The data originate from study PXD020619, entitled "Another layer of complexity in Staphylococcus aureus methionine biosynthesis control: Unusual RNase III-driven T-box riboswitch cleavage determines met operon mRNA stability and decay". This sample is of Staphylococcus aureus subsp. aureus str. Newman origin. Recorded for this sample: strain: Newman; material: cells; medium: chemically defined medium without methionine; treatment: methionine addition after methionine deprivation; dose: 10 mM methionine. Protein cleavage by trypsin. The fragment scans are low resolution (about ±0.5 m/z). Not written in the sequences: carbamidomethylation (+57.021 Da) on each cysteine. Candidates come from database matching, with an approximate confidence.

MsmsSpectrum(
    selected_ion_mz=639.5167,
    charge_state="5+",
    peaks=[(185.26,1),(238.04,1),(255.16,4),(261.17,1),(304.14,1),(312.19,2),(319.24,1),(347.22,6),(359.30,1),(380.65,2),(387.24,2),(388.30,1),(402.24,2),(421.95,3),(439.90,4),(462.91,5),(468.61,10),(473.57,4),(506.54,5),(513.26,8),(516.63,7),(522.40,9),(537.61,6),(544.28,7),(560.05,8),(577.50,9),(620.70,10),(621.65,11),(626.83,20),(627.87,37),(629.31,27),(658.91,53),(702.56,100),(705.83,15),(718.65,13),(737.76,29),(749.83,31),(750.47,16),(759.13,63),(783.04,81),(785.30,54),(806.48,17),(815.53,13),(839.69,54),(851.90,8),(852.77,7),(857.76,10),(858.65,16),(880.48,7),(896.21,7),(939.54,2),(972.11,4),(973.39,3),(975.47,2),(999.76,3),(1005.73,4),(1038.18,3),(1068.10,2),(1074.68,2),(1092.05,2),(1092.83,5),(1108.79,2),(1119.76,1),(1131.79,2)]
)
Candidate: NN(+0.98)GGGHLNHSLFWELLSPNSEEKGTVVEK [65%]; or NNGGGHLN(+0.98)HSLFWELLSPNSEEKGTVVEK [15%]; or N(+0.98)NGGGHLNHSLFWELLSPNSEEKGTVVEK [10%]
These differ only in where the modification sits.
Protein match: Superoxide dismutase [Mn/Fe] 1 (sodA, P0A0J1); Protein positions: 73-101; Species: Staphylococcus aureus; Precursor neutral mass: 3192.547 Da
Fragment ions, assuming the first:
  380.65 y(7)++
  522.40 b(14)+++
  626.83 b(17)+++
  658.91 y(12)++ or b(18)+++
  702.56 y(13)++
  718.65 b(13)++
  759.13 y(14)++
  783.04 b(14)++
  815.53 y(15)++
  839.69 b(15)++
  896.21 b(16)++
  939.54 b(17)++